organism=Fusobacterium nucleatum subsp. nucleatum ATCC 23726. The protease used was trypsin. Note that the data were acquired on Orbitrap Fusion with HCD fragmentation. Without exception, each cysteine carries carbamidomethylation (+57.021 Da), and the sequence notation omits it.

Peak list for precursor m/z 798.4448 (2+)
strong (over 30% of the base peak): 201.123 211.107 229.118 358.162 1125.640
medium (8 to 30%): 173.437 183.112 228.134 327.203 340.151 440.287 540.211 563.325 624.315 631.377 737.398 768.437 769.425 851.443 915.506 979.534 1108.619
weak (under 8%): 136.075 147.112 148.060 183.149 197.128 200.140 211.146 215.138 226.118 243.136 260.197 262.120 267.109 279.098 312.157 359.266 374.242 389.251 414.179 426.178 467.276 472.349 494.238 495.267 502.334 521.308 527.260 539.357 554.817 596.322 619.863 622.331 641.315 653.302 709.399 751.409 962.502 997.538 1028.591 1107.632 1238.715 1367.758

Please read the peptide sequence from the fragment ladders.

The precursor m/z of 798.4448 at charge 2+ translates to a neutral mass of 1594.875 Da.

y ladder (C-terminus first), start = water + proton (19.018):
y1 147.112: +128.094 = K
y3 389.251: +242.139 = tentatively E + L/I, or K + N, order unknown
y4 502.334: +113.083 = L/I
y5 631.377: +129.043 = E
y6 768.437: +137.060 = H
y7 915.506: +147.069 = F
y8 1028.591: +113.085 = L/I
y9 1125.640: +97.049 = P
y10 1238.715: +113.075 = L/I
y11 1367.758: +129.043 = E
Last y -> MH+ (whole peptide): 228.12 = tentatively D + L/I, or E + V, order unknown

b ions in order from the N-terminus, measured from a proton (1.007):
b2 229.118: +228.111 = tentatively D + L/I, or E + V, or M + P, order unknown
b3 358.162: +129.044 = E

Partial sequence: [gap 228.111]ELPLFHEL[gap 242.139]K. Read L as L or I.

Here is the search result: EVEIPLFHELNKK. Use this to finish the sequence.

228.111: EV, 228.111 by calculation
242.139: NK, 242.138 by calculation
The peptide's calculated mass is 1594.872 Da.

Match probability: 0.99
Peak identities: 147.112 (y1), 389.251 (y3), 502.334 (y4), 631.377 (y5), 768.437 (y6), 915.506 (y7), 1028.591 (y8), 1125.640 (y9), 563.325 (y9^2), 1238.715 (y10), 619.863 (y10^2), 1367.758 (y11), 229.118 (b2), 358.162 (b3), 751.409 (y6-NH3), 1107.632 (y9-H2O), 1108.619 (y9-NH3), 554.817 (y9-NH3^2), 211.107 (b2-H2O), 340.151 (b3-H2O), 201.123 (a2), 183.149 (int IP-CO), 200.140 (int LN-CO), 211.146 (int IP), 215.138 (int EI-CO), 228.134 (int LN), 243.136 (int EI), 267.109 (int HE), 414.179 (int FHE), 494.238 (int HELN), 527.260 (int LFHE), 624.315 (int PLFHE), 737.398 (int PLFHEL)